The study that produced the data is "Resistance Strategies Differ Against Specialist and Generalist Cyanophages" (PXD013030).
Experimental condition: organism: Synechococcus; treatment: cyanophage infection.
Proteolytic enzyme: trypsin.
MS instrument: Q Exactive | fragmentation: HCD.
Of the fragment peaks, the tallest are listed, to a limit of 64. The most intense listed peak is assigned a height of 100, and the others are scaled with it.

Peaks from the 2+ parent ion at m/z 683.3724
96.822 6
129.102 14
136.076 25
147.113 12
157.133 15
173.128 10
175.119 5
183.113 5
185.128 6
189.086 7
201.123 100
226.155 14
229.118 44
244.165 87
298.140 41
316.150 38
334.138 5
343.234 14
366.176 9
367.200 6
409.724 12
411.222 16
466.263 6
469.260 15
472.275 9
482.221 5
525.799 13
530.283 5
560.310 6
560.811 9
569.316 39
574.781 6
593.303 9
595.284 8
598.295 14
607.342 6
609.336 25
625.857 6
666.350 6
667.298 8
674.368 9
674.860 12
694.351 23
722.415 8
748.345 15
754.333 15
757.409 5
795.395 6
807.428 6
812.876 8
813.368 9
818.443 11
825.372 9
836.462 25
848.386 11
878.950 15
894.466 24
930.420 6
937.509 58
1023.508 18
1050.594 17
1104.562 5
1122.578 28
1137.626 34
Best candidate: DLSLTNIHEVPK - 99%
Modified residues: none | Molecular formula: C60H100N16O20 | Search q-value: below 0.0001 | Order taken from the database: none
Ion assignments: y1 147.113, y2 244.165, y3 343.234, y4 472.275, y5 609.336, y6 722.415, y7 836.462, y8 937.509, y8++ 469.260, y9 1050.594, y9++ 525.799, y10 1137.626, y10++ 569.316, y11++ 625.857, b2 229.118, b3 316.150, b5 530.283, b7 757.409, b8 894.466, b9 1023.508, b10 1122.578, y1-H2O 129.102, y2-H2O 226.155, y7-H2O 818.443, y10-H2O++ 560.310, b3-H2O 298.140, b4-H2O 411.222, b10-H2O 1104.562, a2 201.123, prec-H2O++ 674.368, prec-NH3++ 674.860, int. HEV 366.176